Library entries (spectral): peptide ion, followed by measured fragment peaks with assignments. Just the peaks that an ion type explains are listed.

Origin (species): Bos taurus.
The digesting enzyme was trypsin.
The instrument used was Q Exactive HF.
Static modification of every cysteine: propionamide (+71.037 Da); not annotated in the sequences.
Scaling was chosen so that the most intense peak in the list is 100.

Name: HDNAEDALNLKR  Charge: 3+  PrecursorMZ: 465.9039
102.0551 35 imm. E
110.0713 96 imm. H
175.1185 92 y1+
253.0914 24 b2+
257.1592 14 y4-NH3++
265.6736 15 y4++
299.1714 32 ALN internal
303.2141 18 y2+
322.2141 22 y5++
357.7343 24 y6++
416.2965 31 y3+
438.1710 43 b4+
513.3158 33 y4-NH3+
530.3384 100 y4+
567.2115 17 b5+
643.4243 39 y5+
682.2383 66 b6+
714.4570 19 y6+
753.2780 54 b7+
829.4803 18 y7+
Confidence in the match: near certain

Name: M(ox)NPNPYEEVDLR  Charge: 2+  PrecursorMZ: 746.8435
175.1195 12 y1+
184.1087 14 NP-CO internal
198.0877 16 b2-CH4SO+
212.1033 40 NP internal
262.0856 60 b2+
288.2036 64 y2+
616.3055 14 y10++
631.3344 10 y5+
760.3873 18 y6+
1020.4935 100 y8+
1134.5321 19 y9+
1231.5952 65 y10+
Confidence in the match: near certain

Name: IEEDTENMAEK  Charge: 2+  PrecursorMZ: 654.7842
147.1118 32 y1+
215.1385 100 a2+
243.1334 68 b2+
347.1856 19 y3+
592.2657 27 y5+
937.3762 23 y8+
1066.4375 66 y9+
Confidence in the match: near certain